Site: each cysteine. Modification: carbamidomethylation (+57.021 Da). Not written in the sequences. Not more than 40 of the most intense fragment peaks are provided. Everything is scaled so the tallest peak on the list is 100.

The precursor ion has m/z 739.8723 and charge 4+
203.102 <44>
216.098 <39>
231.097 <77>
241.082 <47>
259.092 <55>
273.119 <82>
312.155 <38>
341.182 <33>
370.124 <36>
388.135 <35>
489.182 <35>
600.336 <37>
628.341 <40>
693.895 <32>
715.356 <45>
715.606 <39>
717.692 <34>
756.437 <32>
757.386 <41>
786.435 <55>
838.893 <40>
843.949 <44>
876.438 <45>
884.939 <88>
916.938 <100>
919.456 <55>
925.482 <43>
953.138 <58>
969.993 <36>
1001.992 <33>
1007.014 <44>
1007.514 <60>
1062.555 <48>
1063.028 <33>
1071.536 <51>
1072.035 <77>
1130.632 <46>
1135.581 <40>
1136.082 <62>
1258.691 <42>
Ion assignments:
y(17)++ isotope	1072.04
y(18)++ isotope	1136.08
y(16)++ isotope	1007.51
y(23)+++	953.14
y(13)++	786.44
y(22)+++	919.46
y(17)++	1071.54
y(9)	1130.63
y(21)+++	876.44
y(14)++	843.95
y(16)++	1007.01
y(15)++	925.48
y(10)	1258.69
y(18)+++	757.39
y(18)++	1135.58
b(3)-H2O	312.16
y(5)	600.34
internal EEE-H2O	370.12
internal TEEE	489.18
internal EEE	388.14
y(17)-NH3++	1063.03
y(6)	756.44
y(11)++	693.90
Candidates, best first:
1. VTEEEVKEYYDANKQQFVRPEQVK (99%)
PTMs: none; Chemical formula: C131H202N34O44; Theoretical neutral mass: 2955.4614 Da; Matched intensity: 54%; Bond coverage: 14 of 23; Protein's organism: Aliivibrio salmonicida; Order not fixed by the main ion series: E4-V6, A12-N13, Q16-V18, P20-K24

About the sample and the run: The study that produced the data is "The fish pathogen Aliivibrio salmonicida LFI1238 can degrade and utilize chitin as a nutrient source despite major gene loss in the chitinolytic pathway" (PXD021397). The sample analysed here came from Aliivibrio salmonicida LFI1238. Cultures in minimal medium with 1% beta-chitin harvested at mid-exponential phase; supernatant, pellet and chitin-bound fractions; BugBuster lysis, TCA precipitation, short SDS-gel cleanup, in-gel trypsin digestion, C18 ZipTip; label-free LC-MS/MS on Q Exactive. Sample conditions: strain: LFI1238; medium: minimal medium with 1% beta-chitin as sole carbon source; time: mid-exponential phase. Proteolysis was carried out with trypsin. The spectra come from Q Exactive, and fragmentation was by HCD.